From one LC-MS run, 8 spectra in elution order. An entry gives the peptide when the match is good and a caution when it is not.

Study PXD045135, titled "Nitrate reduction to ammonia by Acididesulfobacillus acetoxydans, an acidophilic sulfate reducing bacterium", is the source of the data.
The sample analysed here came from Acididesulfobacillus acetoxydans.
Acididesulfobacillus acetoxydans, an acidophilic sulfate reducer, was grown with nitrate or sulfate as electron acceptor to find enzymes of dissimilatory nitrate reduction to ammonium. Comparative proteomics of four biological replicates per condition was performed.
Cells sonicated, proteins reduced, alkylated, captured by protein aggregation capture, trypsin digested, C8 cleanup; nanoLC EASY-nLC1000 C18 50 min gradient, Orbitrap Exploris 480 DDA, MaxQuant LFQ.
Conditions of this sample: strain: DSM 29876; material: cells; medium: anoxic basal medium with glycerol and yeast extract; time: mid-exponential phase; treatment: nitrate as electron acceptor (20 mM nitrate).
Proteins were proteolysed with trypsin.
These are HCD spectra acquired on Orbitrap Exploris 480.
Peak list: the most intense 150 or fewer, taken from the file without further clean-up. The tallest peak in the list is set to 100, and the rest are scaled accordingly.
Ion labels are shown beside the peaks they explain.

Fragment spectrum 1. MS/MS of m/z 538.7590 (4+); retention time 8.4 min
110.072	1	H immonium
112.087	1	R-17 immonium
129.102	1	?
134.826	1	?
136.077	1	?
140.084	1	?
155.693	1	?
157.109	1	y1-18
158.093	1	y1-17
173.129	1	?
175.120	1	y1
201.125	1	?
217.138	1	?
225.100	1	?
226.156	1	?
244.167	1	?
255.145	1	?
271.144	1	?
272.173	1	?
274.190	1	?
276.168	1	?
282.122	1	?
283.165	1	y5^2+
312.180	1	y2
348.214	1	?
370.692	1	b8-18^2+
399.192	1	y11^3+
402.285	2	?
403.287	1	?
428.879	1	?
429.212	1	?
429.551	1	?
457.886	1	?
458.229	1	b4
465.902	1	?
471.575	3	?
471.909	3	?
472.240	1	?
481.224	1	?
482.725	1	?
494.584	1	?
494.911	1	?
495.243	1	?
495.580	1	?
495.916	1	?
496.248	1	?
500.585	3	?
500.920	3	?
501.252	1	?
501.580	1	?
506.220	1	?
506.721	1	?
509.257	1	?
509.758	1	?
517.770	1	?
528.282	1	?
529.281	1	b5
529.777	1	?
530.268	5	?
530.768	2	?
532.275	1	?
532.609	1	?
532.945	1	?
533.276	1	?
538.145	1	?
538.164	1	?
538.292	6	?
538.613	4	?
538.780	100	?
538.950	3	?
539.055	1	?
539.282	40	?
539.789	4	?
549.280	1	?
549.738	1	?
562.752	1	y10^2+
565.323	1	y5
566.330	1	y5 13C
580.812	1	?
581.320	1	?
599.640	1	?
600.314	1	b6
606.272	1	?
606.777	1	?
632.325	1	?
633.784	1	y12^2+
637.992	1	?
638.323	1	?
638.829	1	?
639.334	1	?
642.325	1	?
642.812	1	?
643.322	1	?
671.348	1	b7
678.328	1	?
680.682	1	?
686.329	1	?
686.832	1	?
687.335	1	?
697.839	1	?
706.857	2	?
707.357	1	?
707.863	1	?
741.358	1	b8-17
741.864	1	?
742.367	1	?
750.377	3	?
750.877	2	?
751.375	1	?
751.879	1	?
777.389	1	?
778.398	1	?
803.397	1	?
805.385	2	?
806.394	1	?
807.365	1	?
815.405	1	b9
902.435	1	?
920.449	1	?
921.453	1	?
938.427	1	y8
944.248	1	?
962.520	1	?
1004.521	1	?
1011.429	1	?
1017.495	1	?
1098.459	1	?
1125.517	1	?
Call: RAETAAASGAAAGEEEDPGVHR
Confidence: probable
Alternatives: none
Theoretical neutral mass: 2150.9941 Da
Probably co-isolated: RLEENYPR/2 at m/z 538.78, with y2 272.173, b4 528.282, y4 549.280, b5 642.325, y5 678.328, b6 805.385, y6 807.365, b7 902.435, y7 920.449

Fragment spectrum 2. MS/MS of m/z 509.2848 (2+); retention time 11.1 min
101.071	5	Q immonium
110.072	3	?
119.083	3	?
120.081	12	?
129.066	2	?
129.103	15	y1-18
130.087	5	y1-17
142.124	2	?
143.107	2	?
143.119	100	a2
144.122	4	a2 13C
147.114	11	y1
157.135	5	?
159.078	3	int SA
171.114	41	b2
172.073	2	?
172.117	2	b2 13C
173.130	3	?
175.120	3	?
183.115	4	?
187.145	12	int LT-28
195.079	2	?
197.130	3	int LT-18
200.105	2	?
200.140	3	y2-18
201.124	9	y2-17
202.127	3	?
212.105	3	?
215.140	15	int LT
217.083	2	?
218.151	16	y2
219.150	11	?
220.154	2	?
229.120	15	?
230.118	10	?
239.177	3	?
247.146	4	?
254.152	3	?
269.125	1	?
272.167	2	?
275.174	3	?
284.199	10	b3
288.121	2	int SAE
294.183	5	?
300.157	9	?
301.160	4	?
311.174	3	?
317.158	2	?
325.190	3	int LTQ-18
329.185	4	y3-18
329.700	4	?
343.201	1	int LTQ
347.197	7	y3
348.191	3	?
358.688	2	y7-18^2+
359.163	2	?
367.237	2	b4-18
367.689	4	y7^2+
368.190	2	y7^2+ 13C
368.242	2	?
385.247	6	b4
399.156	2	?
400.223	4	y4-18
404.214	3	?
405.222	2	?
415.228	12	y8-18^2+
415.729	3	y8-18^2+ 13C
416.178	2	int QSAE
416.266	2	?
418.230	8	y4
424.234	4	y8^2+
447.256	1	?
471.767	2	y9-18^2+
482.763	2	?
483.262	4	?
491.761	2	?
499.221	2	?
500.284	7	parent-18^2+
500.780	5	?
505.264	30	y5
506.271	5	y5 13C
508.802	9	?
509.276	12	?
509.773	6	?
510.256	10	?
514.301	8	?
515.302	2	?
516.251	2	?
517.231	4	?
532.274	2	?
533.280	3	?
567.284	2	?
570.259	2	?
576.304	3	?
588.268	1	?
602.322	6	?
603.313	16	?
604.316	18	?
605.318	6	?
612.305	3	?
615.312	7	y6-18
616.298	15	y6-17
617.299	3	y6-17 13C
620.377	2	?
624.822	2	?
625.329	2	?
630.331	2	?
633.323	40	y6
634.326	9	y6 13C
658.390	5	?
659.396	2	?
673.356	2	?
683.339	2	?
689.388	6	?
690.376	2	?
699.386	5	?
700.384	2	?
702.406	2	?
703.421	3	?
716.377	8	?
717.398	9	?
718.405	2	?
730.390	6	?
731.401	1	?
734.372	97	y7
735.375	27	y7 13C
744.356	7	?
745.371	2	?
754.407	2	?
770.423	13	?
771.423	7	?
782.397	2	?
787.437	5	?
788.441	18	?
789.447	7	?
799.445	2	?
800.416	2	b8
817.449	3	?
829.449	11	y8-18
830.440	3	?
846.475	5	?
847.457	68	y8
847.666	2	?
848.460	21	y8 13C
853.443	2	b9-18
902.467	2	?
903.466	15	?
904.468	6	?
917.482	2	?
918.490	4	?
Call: GILTQSAEAK
Confidence: confident
Alternatives: none
Theoretical neutral mass: 1016.5502 Da
Probably co-isolated: LDALAQEGAK/2 at m/z 508.28, with b2 229.120, y3 275.174, b3 300.157, y4 404.214, y5 532.274, y6 603.313, y8 787.437, y9 902.467

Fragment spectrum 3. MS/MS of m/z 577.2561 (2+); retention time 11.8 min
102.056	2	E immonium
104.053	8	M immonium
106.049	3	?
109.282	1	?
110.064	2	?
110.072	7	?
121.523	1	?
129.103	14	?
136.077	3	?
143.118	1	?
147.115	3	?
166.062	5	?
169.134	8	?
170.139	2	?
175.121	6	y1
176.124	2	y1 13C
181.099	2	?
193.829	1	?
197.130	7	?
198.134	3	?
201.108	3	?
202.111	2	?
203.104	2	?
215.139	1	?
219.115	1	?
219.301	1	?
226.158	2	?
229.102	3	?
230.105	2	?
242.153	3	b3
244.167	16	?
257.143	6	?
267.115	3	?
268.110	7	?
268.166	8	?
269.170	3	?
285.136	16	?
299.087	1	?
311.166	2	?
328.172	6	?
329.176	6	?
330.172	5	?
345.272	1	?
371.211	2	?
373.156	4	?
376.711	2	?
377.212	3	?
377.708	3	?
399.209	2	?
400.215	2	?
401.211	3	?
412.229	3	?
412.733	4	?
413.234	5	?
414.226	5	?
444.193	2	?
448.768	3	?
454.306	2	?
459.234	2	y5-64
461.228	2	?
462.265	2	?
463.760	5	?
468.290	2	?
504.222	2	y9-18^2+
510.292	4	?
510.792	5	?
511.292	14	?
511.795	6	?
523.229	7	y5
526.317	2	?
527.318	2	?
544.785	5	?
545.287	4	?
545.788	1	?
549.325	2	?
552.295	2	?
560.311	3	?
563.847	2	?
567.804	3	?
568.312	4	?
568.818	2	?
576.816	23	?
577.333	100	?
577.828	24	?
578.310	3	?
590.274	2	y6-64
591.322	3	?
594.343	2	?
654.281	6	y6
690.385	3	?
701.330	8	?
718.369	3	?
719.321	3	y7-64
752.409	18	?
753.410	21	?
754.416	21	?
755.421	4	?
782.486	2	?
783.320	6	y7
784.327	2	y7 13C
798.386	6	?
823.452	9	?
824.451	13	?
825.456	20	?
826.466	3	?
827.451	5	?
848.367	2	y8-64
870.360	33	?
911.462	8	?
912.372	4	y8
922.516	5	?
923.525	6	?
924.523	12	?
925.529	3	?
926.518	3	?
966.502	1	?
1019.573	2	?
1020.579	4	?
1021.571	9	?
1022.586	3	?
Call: AGLEEMGGM(+15.99)SR
Confidence: likely
Alternatives: AGLEEM(+15.99)GGMSR (unlikely)
Same sequence; the site is what is uncertain.
Probably co-isolated: MPVAPEHLTR/2 at m/z 575.81, with b2 229.102, b3 328.172, b4 399.209, y4 526.317, y6 752.409, y7 823.452, y8 922.516, y9 1019.573

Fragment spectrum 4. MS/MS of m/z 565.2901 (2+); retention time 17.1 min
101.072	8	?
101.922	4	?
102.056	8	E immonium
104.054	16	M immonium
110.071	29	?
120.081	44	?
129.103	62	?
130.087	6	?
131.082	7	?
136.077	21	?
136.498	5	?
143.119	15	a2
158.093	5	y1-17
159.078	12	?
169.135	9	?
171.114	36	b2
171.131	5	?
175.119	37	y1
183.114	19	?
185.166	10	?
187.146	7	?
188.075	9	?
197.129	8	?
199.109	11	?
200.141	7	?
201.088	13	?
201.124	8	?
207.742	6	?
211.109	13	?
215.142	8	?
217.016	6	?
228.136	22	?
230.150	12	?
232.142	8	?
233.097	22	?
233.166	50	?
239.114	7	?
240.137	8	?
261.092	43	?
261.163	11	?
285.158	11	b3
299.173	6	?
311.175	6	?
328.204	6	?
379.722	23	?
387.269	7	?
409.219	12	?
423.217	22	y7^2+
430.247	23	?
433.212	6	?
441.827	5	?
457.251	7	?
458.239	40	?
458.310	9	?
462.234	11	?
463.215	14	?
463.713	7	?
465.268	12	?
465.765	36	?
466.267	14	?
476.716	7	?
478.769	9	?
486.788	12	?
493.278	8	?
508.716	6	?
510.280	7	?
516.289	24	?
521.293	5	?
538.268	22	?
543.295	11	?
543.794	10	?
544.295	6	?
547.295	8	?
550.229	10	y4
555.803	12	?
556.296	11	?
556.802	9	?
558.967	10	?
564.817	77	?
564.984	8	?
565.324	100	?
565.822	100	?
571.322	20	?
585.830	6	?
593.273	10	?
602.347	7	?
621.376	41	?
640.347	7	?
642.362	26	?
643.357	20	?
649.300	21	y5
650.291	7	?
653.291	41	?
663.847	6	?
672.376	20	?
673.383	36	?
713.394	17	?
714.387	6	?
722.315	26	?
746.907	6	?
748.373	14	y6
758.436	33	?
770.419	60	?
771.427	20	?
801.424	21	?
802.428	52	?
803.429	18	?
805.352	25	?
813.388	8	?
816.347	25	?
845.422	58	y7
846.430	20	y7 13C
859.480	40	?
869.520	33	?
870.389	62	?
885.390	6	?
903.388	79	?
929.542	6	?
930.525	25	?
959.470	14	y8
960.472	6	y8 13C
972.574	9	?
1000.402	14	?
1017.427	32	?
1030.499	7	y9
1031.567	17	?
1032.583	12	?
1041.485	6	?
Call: VANPVVEMDR
Confidence: probable
Alternatives: none
Theoretical neutral mass: 1128.5597 Da
Probably co-isolated: LNSYDEFSR/2 at m/z 565.76, with b2 228.136, y3 409.219, y4 538.268, y5 653.291, y7 903.388, y8 1017.427

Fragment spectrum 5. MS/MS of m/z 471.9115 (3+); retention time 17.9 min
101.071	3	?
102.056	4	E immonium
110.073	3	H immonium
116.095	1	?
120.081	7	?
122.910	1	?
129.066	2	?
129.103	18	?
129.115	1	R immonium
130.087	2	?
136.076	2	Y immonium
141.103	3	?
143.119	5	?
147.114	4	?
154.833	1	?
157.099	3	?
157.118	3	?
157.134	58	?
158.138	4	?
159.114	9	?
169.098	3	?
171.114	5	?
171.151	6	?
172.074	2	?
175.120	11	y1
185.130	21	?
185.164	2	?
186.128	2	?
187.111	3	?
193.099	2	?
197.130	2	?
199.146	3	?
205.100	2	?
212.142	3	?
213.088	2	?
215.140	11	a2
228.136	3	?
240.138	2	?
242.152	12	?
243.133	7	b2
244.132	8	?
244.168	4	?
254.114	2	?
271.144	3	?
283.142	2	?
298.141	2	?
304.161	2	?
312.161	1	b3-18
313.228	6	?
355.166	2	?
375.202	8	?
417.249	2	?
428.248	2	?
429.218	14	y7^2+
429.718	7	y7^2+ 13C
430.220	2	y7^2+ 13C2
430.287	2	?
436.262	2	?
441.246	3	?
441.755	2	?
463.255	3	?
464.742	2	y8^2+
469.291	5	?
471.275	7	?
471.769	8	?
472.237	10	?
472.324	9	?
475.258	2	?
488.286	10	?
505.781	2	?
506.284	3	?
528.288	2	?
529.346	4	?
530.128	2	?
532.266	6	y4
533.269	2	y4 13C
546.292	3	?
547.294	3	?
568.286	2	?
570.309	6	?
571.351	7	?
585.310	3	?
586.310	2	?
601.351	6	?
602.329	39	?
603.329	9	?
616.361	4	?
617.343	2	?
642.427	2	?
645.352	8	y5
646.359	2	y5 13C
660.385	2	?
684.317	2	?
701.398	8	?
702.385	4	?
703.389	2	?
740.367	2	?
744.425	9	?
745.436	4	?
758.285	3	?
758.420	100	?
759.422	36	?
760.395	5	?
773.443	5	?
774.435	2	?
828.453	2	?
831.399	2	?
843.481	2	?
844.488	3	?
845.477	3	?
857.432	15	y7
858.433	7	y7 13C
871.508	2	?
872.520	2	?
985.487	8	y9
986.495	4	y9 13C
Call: LESVGAPDIGHYR
Confidence: probable
Alternatives: none
Theoretical neutral mass: 1412.7048 Da
Probably co-isolated: ALGVNLAER/2 at m/z 471.77, with b2 185.130, b3 242.152, y2 304.161, y3 375.202, y4 488.286, y5 602.329, y6 701.398, y7 758.420, y8 871.508

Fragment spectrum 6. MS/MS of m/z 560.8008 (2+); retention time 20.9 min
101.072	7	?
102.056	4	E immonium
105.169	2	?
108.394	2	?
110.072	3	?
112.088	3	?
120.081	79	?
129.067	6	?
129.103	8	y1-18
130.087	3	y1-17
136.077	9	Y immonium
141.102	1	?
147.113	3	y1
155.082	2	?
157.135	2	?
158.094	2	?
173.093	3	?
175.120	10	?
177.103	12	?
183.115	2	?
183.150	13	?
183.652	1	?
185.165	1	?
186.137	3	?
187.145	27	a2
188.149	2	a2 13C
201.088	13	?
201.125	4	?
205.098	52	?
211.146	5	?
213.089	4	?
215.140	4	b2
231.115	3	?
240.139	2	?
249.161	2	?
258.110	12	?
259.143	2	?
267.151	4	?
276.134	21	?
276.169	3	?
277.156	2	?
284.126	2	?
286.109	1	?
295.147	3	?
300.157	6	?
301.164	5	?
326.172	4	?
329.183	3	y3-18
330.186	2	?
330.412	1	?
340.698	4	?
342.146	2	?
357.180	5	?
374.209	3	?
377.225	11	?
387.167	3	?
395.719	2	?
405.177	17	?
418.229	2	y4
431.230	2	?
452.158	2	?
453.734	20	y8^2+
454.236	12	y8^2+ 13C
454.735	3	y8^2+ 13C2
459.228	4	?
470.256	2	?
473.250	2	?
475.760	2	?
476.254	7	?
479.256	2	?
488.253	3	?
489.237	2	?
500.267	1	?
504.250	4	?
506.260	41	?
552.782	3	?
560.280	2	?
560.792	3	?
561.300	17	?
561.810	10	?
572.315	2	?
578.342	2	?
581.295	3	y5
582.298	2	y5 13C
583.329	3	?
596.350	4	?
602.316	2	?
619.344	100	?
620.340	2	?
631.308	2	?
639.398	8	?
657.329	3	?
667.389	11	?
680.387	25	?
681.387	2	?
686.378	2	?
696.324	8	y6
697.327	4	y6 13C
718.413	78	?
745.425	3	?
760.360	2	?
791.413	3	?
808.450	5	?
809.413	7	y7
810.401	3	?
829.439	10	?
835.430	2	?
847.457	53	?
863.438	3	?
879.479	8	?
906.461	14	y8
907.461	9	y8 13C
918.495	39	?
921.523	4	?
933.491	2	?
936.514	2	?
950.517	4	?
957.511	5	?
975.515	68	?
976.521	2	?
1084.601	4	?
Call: TLPLDYAAEK
Confidence: probable
Alternatives: none
Theoretical neutral mass: 1119.5812 Da
Probably co-isolated: FGAEVLETTR/2 at m/z 561.80, with y1 175.120, b2 205.098, b3 276.134, y2 276.169, b4 405.177, b5 504.250, y4 506.260, y5 619.344, y6 718.413, y7 847.457, y8 918.495, y9 975.515

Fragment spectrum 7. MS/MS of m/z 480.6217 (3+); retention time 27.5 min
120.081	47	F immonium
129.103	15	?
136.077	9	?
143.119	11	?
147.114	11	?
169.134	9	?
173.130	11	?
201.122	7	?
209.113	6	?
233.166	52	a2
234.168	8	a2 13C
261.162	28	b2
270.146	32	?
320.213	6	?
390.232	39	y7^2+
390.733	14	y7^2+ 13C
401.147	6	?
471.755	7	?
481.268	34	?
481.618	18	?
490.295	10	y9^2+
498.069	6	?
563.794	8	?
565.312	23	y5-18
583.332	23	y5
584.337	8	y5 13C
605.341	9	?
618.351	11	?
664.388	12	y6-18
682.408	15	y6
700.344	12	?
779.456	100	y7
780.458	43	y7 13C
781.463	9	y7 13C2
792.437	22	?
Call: LFLSSLPVATHVR
Confidence: probable
Alternatives: none
Theoretical neutral mass: 1438.8296 Da

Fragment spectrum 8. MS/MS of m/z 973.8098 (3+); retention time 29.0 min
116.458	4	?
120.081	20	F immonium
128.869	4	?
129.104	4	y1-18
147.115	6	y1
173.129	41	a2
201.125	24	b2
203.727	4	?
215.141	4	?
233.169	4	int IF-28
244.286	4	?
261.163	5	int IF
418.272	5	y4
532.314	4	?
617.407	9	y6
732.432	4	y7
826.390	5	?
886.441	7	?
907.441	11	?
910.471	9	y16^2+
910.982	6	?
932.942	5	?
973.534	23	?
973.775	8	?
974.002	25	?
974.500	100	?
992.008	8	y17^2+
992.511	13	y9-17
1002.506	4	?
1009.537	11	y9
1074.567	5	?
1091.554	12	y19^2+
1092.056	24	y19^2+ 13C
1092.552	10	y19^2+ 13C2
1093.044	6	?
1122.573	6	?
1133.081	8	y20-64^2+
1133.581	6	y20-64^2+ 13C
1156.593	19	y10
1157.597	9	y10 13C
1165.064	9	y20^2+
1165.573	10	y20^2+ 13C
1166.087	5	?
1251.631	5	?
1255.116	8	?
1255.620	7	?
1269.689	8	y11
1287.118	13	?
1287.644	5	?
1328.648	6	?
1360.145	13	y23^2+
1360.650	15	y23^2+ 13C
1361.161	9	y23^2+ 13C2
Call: SIFDQM(+15.99)AQYGHEQVIFNYDKATGLK
Confidence: confident
Alternatives: none
Theoretical neutral mass: 2918.3909 Da